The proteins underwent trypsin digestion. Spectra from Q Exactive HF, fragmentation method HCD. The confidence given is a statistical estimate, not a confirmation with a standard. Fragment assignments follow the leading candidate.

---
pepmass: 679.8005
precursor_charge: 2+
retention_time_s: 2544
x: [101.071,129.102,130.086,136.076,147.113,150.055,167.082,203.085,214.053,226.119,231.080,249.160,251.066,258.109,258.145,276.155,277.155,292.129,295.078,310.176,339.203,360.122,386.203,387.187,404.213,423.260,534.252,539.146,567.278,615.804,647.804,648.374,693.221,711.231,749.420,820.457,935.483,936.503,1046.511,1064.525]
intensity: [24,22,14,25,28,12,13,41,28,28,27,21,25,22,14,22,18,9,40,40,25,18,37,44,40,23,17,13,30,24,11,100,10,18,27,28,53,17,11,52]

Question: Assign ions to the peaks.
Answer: 147.113 is y(1), 310.176 is y(2), 423.260 is y(3), 648.374 is y(5), 749.420 is y(6), 820.457 is y(7), 935.483 is y(8), 1064.525 is y(9), 295.078 is b(2), 539.146 is b(4), 711.231 is b(6), 129.102 is y(1)-H2O, 130.086 is y(1)-NH3, 1046.511 is y(9)-H2O, 231.080 is b(2)-CH4SO, 360.122 is b(3)-CH4SO, 693.221 is b(6)-H2O, 647.804 is p-CH4SO++, 226.119 is int. PQ, 249.160 is int. LY-CO, 277.155 is int. LY, 339.203 is int. PQL, 101.071 is immonium Q, 136.076 is immonium Y

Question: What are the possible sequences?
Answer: M(ox)M(ox)EDATPQLYK
Est. probability: 99%